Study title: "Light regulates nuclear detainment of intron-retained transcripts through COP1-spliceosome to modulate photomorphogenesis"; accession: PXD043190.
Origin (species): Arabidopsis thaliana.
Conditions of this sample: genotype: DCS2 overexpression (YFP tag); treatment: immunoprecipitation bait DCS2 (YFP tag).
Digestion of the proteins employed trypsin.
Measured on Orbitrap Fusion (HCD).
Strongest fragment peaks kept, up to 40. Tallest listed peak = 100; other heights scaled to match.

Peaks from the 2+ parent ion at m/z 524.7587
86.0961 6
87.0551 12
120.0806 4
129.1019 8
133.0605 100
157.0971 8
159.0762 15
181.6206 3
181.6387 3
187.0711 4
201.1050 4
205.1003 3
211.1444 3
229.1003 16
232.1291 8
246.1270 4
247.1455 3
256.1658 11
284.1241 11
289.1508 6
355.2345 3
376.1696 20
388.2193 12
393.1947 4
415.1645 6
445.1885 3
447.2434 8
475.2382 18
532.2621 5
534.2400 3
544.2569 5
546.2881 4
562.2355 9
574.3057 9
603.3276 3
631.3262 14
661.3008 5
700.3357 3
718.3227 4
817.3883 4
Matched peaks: 133.06 (y1) | 232.13 (y2) | 289.15 (y3) | 388.22 (y4) | 187.07 (b2) | 284.12 (b3) | 415.16 (b4) | 562.24 (b5) | 661.30 (b6) | 817.39 (b8) | 159.08 (a2) | 534.24 (a5) | 129.10 (int. VG-CO) | 157.10 (int. VG) | 201.11 (int. PM-CO) | 229.10 (int. PM) | 247.15 (int. FV) | 256.17 (int. VVG) | 355.23 (int. VVGV) | 376.17 (int. PMF) | 475.24 (int. PMFV) | 574.31 (int. PMFVV) | 631.33 (int. PMFVVG) | 87.06 (imm. N) | 120.08 (imm. F)
Proposed peptide: DAPMFVVGVN
Probability correct: 99%
Explained intensity: 84%
Backbone bonds with an ion: 8 of 9
Measured neutral mass: 1047.503 Da
Residues whose order the peaks leave open: D1-A2